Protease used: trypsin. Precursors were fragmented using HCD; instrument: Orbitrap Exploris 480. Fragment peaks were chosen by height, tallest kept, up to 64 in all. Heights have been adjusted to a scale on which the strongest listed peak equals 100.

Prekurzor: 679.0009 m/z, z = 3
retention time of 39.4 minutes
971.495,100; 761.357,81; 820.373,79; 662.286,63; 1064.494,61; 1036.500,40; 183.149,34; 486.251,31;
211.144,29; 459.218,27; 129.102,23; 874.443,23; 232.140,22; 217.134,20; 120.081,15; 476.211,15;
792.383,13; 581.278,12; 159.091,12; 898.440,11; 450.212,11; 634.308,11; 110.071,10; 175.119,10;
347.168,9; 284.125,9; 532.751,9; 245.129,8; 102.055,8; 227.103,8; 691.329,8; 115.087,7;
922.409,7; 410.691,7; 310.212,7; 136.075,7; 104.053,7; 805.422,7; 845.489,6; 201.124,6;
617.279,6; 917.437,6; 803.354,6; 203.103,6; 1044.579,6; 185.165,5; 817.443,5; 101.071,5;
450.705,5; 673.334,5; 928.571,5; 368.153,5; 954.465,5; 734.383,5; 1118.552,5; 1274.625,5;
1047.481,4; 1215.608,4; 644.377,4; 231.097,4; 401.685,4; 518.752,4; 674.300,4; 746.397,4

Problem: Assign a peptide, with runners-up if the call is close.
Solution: {"QRYWGEPFPIVWEDGR": "near certain, 99%"}

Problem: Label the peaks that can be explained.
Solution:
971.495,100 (y8); 761.357,81 (y6); 820.373,79 (b6); 662.286,63 (y5); 1064.494,61 (b8); 1036.500,40 (a8); 183.149,34 (int. PI-CO); 486.251,31 (y8++);
211.144,29 (int. PI); 459.218,27 (b7++); 129.102,23 (none); 874.443,23 (y7); 232.140,22 (y2); 217.134,20 (int. PF-CO); 120.081,15 (imm. F); 476.211,15 (y4);
792.383,13 (a6); 581.278,12 (b9++); 159.091,12 (imm. W); 898.440,11 (none); 450.212,11 (b7-H2O++); 634.308,11 (b4); 110.071,10 (none); 175.119,10 (y1);
347.168,9 (y3); 284.125,9 (int. GEP); 532.751,9 (b8++); 245.129,8 (int. PF); 102.055,8 (imm. E); 227.103,8 (int. EP); 691.329,8 (b5); 115.087,7 (none);
922.409,7 (none); 410.691,7 (b6++); 310.212,7 (int. PIV); 136.075,7 (imm. Y); 104.053,7 (none); 805.422,7 (none); 845.489,6 (none); 201.124,6 (none);
617.279,6 (b4-NH3); 917.437,6 (b7); 803.354,6 (b6-NH3); 203.103,6 (none); 1044.579,6 (none); 185.165,5 (none); 817.443,5 (none); 101.071,5 (a1);
450.705,5 (b7-NH3++); 673.334,5 (none); 928.571,5 (none); 368.153,5 (none); 954.465,5 (y8-NH3); 734.383,5 (none); 1118.552,5 (y9); 1274.625,5 (b10);
1047.481,4 (b8-NH3); 1215.608,4 (y10); 644.377,4 (none); 231.097,4 (none); 401.685,4 (b6-H2O++); 518.752,4 (none); 674.300,4 (b5-NH3); 746.397,4 (none)

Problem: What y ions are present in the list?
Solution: y1, y2, y3, y4, y5, y6, y7, y8, y9 and y10.

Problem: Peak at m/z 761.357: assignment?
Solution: For m/z 761.357, the assignment is y6: the last 6 residues (VWEDGR), charge 1+.

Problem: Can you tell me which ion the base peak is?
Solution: At m/z 971.495: y8, corresponding to the last 8 residues (PIVWEDGR), charge 1+.